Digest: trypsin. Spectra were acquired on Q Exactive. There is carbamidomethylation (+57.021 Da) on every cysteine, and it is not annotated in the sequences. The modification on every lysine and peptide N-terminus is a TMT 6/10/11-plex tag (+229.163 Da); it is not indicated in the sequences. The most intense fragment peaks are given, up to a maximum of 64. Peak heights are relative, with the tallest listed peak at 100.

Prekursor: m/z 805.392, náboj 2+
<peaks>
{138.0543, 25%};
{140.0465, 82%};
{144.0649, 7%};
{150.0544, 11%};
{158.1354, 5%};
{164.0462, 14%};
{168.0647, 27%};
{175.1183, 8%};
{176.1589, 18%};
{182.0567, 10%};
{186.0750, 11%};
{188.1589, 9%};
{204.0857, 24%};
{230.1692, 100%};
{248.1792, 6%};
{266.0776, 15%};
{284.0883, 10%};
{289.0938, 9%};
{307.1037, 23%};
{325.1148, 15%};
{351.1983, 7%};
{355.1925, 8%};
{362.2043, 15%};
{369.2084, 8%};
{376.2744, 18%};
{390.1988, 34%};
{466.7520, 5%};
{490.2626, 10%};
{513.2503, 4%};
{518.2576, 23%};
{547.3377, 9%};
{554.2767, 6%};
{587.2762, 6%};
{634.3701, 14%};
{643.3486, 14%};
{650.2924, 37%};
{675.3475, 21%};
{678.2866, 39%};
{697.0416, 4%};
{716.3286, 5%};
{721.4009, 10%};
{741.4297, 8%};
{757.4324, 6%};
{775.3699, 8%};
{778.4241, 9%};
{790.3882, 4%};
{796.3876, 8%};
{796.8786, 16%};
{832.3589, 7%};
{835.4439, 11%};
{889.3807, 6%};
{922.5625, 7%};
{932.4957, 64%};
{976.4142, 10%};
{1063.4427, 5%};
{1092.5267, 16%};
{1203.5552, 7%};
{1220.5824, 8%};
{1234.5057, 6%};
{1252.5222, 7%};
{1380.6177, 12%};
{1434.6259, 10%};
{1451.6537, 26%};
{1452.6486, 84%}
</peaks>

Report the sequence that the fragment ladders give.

The precursor ion at m/z 805.392 carries charge 2+, so its neutral mass is 1608.769 Da.

Take water plus a proton (19.018) as the start and read the y series from the C-terminus:
y1 376.2744: +357.2566 = K(+229.16)
y3 547.3377: +171.0633 = a gap, perhaps G + N
y4 634.3701: +87.0324 = S
y5 721.4009: +87.0308 = S
y6 778.4241: +57.0232 = G
y7 835.4439: +57.0198 = G
y8 932.4957: +97.0518 = P
y9 1092.5267: +160.0310 = C(+57.02)
y10 1220.5824: +128.0557 = Q
The whole peptide (MH+) lies 389.19 above the last y ion, matching C(+57.02) with the terminal +229.16

b series, N-terminal end first, starting from the mass of a proton (1.007):
b1 390.1988: +389.1915 = C(+57.02) with the terminal +229.16
b2 518.2576: +128.0588 = Q
b3 678.2866: +160.0290 = C(+57.02)
b5 832.3589: +154.0723 = a gap, perhaps G + P
b6 889.3807: +57.0218 = G
b7 976.4142: +87.0335 = S
b8 1063.4427: +87.0285 = S
b10 1234.5057: +171.0630 = a gap, perhaps G + N
Step from the final b ion to the whole peptide (MH+ - H2O): 357.26 = K(+229.16)

Result: CQCPGGSS[gap 171.0630]K, incomplete where a mass is shown.

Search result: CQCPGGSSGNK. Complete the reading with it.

- GN: calculated 171.064, observed 171.0630
Total: 1608.775 Da calculated, 1608.769 Da from the precursor.

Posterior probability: 99%
Fragment annotation:
- cleaved tag, 230.17
- a1, 362.20
- y1, 376.27
- b1, 390.20
- y8++, 466.75
- a2, 490.26
- b2, 518.26
- y3, 547.34
- y4, 634.37
- a3, 650.29
- b3, 678.29
- y5, 721.40
- y6, 778.42
- prec-H2O++, 796.39
- prec-NH3++, 796.88
- b5, 832.36
- y7, 835.44
- b6, 889.38
- y8, 932.50
- b7, 976.41
- b8, 1063.44
- y9, 1092.53
- y10-NH3, 1203.56
- y10, 1220.58
- b10, 1234.51